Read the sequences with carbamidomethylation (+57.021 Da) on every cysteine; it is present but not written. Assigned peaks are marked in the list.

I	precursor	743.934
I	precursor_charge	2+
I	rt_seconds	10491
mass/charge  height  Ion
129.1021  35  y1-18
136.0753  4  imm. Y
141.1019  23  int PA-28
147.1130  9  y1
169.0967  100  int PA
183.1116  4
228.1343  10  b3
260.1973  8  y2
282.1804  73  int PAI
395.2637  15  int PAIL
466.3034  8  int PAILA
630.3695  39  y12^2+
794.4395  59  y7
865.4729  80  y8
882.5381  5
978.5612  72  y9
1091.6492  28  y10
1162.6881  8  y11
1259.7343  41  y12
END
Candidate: GAVPAILAGNTYVLK [0.50]; or GAVPALLAGNTYVLK [0.50]
I/L variants: identical fragment masses.

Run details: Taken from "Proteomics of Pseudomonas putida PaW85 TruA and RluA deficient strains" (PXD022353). The biological source of the sample is Pseudomonas putida KT2440. The sample: strain: PaW85 (KT2440 isogenic); material: whole cells; genotype: truA deletion; medium: M9 glucose + casamino acids; time: mid-log phase. Digestion was done with trypsin. Acquired on LTQ Orbitrap XL.